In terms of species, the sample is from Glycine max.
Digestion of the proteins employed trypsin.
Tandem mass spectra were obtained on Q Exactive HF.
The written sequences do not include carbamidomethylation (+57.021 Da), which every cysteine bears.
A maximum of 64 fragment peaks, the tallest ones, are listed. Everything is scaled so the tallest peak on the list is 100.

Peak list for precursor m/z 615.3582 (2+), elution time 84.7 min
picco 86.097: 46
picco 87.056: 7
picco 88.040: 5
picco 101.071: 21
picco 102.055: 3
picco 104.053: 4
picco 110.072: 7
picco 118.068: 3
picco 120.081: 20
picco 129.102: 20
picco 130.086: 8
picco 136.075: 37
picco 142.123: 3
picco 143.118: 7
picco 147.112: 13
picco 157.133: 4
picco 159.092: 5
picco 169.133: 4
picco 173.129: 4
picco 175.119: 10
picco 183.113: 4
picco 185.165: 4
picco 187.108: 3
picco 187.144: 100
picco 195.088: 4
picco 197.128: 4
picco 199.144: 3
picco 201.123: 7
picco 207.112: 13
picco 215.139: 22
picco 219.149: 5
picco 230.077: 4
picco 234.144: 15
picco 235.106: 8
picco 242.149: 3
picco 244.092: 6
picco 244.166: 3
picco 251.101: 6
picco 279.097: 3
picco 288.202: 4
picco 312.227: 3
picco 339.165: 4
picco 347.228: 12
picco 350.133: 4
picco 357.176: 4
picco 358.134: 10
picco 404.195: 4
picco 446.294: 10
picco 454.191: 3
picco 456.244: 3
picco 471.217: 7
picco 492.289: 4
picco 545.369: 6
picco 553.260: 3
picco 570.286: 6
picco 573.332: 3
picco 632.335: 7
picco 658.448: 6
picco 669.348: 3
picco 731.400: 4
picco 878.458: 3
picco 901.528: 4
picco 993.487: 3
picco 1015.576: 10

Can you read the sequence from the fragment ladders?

The neutral mass of the precursor (m/z 615.3582, 2+) is 1228.702 Da.

Stepping through the y ions from the C-terminus, beginning from water plus a proton (19.018):
y1 147.112: +128.094 = K
y2 234.144: +87.032 = S
y3 347.228: +113.084 = L/I
y4 446.294: +99.066 = V
y5 545.369: +99.075 = V
y6 658.448: +113.079 = L/I
y8 901.528: +243.080 = a gap, perhaps D + Q, or E + N
y9 1015.576: +114.048 = N
Difference between MH+ and the last y ion: 214.13 = a gap, perhaps L/I + T

Result: [214.13]N[243.080]LVVLSK, incomplete where a mass is shown. L = Leu or Ile.

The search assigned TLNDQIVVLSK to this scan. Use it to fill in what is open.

Gap 214.13 -> TL (214.132)
Gap 243.080 -> DQ (243.086)
Total: 1228.703 Da calculated, 1228.702 Da from the precursor.

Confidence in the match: 99%
Fragment matches:
ion	m/z
a2	187.144
imm L/I	86.097
b2	215.139
imm Q	101.071
y1-H2O	129.102
y2	234.144
y1	147.112
y3	347.228
y4	446.294
internal-NDQ	358.134
y9	1015.576
y1-NH3	130.086
internal-LNDQ	471.217
imm N	87.056
internal-LS	201.123
internal-DQ	244.092
y6	658.448
y5	545.369
imm D	88.040
internal-DQI	357.176
internal-ND	230.077
internal-LS-H2O	183.113
internal-LS-CO	173.129
b2-H2O	197.128
y8	901.528
internal-QI	242.149
internal-IVV	312.227
internal-VV	199.144
internal-DQIV	456.244